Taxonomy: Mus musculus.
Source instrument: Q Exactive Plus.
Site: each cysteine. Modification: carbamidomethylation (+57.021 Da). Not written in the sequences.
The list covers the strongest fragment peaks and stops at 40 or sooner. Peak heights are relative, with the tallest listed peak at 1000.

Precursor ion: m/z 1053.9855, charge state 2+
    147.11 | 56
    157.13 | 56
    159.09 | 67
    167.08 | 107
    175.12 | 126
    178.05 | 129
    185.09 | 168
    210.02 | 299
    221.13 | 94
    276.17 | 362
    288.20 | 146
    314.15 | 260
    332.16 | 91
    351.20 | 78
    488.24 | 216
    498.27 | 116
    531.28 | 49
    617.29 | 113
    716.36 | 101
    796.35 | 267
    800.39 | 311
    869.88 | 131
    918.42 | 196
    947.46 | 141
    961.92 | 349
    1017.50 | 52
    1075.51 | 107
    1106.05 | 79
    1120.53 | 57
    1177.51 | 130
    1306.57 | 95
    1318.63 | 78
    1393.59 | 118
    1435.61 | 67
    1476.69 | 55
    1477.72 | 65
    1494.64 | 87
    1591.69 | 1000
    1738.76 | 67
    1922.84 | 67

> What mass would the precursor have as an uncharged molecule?
Neutral mass = 2 × (m/z − 1.00728) = 2105.956 Da.

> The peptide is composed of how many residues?
It has 19 residues.

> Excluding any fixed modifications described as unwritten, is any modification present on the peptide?
No reportable modification.

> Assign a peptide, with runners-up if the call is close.
ALPSFPTSECVSDVEPDTR, confident

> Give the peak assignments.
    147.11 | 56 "?"
    157.13 | 56 "a2"
    159.09 | 67 "?"
    167.08 | 107 "internal PS-H2O"
    175.12 | 126 "y1"
    178.05 | 129 "?"
    185.09 | 168 "internal PS"
    210.02 | 299 "?"
    221.13 | 94 "?"
    276.17 | 362 "y2"
    288.20 | 146 "?"
    314.15 | 260 "internal PSF-H2O"
    332.16 | 91 "internal PSF"
    351.20 | 78 "b4-H2O"
    488.24 | 216 "y4"
    498.27 | 116 "b5-H2O"
    531.28 | 49 "?"
    617.29 | 113 "y5"
    716.36 | 101 "y6"
    796.35 | 267 "y14^2"
    800.39 | 311 "?"
    869.88 | 131 "y15^2"
    918.42 | 196 "y8"
    947.46 | 141 "?"
    961.92 | 349 "y17^2"
    1017.50 | 52 "?"
    1075.51 | 107 "?"
    1106.05 | 79 "?"
    1120.53 | 57 "?"
    1177.51 | 130 "y10"
    1306.57 | 95 "y11"
    1318.63 | 78 "?"
    1393.59 | 118 "y12"
    1435.61 | 67 "?"
    1476.69 | 55 "?"
    1477.72 | 65 "?"
    1494.64 | 87 "y13"
    1591.69 | 1000 "y14"
    1738.76 | 67 "y15"
    1922.84 | 67 "y17"

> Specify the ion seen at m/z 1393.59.
m/z 1393.59 is assigned as y12, that is, the last 12 residues (SECVSDVEPDTR), charge 1+.

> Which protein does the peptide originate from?
ATP-dependent RNA helicase DDX54 (Ddx54, Q8K4L0), residues 63 to 81.

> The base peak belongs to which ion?
The signal at m/z 1591.69 is annotated y14: the last 14 residues (PTSECVSDVEPDTR), charge 1+.